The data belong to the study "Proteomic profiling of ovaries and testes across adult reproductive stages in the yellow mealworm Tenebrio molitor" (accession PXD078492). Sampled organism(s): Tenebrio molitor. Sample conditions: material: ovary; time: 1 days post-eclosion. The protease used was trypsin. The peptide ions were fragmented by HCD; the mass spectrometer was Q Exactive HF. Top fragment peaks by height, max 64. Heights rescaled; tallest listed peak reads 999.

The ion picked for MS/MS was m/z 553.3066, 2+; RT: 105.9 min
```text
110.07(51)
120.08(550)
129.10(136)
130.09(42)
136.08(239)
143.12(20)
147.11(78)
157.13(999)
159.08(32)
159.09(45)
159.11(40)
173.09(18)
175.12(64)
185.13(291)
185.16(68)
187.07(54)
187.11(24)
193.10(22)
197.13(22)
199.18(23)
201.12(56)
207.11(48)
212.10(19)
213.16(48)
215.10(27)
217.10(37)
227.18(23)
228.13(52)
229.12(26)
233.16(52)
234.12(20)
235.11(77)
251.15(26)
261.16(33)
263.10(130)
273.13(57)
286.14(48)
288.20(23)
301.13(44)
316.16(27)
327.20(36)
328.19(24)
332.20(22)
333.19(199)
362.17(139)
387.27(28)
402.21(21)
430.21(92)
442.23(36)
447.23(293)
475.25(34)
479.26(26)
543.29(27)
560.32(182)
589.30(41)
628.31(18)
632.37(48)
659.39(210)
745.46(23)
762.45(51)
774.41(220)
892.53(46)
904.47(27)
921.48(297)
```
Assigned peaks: 157.13 a2; 120.08 F immonium; 921.48 y7; 447.23 y3; 185.13 b2; 774.41 y6; 333.19 y2; 560.32 y4; 362.17 FDV internal; 129.10 y1-H2O; 263.10 FD internal; 430.21 y3-NH3; 147.11 y1; 235.11 FD-CO internal; 185.16 VI-CO internal; 273.13 NW-CO internal; 228.13 IN internal; 233.16 IF-CO internal; 213.16 VI internal; 159.09 W immonium; 301.13 NW internal; 130.09 y1-NH3; 442.23 DVIN internal; 327.20 VIN internal; 475.25 IFDV internal; 261.16 IF internal; 215.10 DV internal; 543.29 y4-NH3; 316.16 y2-NH3; 187.11 DV-CO internal; 328.19 DVI internal; 332.20 b3
Leading candidate: AIFDVINWK, probability 0.99
PTMs: none
Share of listed intensity explained: 75%
Bonds covered: 6 of 8
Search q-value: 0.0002
Stretches of unproven order: A1-I2, D4-V5